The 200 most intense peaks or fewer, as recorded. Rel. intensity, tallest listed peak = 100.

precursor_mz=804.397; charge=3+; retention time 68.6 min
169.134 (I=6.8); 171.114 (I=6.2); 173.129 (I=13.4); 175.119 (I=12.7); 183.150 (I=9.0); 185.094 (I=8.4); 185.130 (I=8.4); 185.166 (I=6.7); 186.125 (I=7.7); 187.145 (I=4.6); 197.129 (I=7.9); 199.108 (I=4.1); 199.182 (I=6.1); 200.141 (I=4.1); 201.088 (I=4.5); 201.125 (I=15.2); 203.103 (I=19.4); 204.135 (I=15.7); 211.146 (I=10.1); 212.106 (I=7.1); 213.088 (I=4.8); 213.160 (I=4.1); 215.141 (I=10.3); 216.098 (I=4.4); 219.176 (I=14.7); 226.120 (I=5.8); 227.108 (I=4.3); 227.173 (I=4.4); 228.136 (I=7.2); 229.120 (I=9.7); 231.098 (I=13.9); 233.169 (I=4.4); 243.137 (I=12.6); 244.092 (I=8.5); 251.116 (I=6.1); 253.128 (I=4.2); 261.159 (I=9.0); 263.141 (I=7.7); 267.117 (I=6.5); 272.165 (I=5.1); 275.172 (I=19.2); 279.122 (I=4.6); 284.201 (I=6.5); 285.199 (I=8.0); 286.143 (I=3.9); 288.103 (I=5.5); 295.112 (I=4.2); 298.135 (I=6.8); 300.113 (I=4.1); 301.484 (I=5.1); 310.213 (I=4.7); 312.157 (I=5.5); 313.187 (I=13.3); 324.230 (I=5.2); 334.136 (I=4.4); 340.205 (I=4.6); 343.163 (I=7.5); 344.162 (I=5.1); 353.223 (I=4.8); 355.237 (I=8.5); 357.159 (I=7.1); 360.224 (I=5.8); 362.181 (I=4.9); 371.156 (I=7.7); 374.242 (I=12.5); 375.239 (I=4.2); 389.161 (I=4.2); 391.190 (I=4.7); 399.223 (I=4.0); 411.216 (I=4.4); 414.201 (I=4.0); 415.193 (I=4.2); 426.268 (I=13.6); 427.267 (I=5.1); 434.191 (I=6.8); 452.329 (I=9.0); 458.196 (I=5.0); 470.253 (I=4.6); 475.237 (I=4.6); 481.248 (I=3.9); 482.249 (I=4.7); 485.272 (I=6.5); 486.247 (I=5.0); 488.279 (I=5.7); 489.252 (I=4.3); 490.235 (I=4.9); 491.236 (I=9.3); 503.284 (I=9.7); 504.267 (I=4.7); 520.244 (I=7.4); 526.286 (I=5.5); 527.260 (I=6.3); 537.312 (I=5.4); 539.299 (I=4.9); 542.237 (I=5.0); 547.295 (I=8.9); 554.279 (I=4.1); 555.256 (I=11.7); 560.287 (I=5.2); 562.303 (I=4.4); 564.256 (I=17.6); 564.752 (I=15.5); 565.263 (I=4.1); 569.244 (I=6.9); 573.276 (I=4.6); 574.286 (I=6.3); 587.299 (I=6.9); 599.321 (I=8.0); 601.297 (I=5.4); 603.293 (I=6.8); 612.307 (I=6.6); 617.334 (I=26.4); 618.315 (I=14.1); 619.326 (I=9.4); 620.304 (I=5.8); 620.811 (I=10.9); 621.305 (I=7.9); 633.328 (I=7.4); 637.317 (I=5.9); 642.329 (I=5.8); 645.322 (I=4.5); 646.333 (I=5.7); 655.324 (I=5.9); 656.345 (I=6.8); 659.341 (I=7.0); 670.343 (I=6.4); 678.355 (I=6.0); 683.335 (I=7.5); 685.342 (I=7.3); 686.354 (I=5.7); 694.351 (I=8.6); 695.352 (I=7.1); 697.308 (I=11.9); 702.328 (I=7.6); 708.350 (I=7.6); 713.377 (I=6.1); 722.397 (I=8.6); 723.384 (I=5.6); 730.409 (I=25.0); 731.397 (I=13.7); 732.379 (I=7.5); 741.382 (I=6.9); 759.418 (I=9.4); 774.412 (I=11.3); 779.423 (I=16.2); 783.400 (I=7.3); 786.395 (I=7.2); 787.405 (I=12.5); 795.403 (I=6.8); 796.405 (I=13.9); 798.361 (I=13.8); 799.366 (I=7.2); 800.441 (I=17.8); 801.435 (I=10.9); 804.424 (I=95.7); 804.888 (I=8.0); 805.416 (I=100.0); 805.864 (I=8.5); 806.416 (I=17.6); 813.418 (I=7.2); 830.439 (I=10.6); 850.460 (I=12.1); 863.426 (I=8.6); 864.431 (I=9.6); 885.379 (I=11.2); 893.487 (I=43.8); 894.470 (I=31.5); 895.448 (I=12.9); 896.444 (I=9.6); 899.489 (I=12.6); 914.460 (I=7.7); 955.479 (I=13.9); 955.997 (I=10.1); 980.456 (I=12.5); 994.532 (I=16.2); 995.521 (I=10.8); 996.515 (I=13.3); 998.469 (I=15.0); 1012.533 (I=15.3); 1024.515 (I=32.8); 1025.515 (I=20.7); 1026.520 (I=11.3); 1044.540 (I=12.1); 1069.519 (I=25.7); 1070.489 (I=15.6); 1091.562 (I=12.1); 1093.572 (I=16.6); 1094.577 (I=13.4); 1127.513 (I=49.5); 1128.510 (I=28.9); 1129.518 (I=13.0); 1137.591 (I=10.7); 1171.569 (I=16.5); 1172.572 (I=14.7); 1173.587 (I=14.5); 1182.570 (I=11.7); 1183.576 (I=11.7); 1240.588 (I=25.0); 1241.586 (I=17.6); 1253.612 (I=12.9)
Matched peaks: 204.135: y2, 275.172: y3, 374.242: y4, 503.284: y5, 617.334: y6, 730.409: y7, 893.487: y8, 1024.515: y9, 1171.569: y10, 1069.519: y18 2+, 569.244: b5, 885.379: b8, 998.469: b9, 1127.513: b10, 564.256: b10 2+, 1240.588: b11, 186.125: y2-H2O, 485.272: y5-H2O, 243.137: y5-H2O 2+, 599.321: y6-H2O, 713.377: y7-NH3, 434.191: b8-H2O 2+, 980.456: b9-H2O, 555.256: b10-H2O 2+, 228.136: internal-VAG, 343.163: internal-NEV, 414.201: internal-NEVA, 520.244: internal-YLNE, 564.752: b10 2+ 13C, 1025.515: y9 13C, 1026.520: y9 13C2, 1128.510: b10 13C, 1129.518: b10 13C2, 1172.572: y10 13C, 1241.586: b11 13C
Best match: DGTTH[+57.0215]QTSLELFMYLNEVAGK [0.55] or D[+57.0215]GTTHQTSLELFMYLNEVAGK [0.05] or [+57.0215]-DGTTHQTSLELFMYLNEVAGK [0.05]
The peaks do not settle the modification site.
Observed mass: 2410.169 Da

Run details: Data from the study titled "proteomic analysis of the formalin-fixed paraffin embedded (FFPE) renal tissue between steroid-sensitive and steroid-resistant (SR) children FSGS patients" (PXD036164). Source organism: Homo sapiens. The sample: material: kidney biopsy, formalin-fixed paraffin-embedded; clinical group: focal segmental glomerulosclerosis (children). The digesting enzyme was trypsin. Spectra were acquired by HCD fragmentation; the instrument was Q Exactive HF.